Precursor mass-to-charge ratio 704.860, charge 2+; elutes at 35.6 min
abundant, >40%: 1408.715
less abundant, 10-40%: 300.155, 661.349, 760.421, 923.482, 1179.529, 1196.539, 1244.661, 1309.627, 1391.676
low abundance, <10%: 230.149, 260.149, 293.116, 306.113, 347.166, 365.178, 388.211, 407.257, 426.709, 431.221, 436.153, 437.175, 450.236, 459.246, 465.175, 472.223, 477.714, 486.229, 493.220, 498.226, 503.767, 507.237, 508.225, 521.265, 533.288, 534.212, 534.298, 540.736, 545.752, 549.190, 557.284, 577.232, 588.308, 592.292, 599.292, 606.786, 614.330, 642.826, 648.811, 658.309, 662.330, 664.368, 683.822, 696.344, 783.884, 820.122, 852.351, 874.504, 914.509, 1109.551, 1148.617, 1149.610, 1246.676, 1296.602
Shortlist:
* LADWYVQSEGLK (prob. 90%)
PTMs: none
Elemental formula: C65H97N15O20
Calculated monoisotopic mass: 1407.7034 Da
Explained intensity: 36%
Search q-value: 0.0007
Protein's organism: Caulobacter vibrioides
Neutral mass: 1407.705 Da
Annotated peaks: 1408.72: precursor, 760.42: y(7), 661.35: y(6), 923.48: y(8), 300.16: b(3), 696.34: precursor-NH3²⁺, 533.29: y(5), 486.23: b(4), 1109.55: y(9)

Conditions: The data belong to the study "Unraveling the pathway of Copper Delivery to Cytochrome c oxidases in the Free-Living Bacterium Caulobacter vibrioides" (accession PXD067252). The sample was sourced from Caulobacter vibrioides NA1000. Conditions of this sample: strain: NA1000; material: whole cells. The protein sample was treated with trypsin for digestion. Tandem mass spectra were obtained on timsTOF Pro.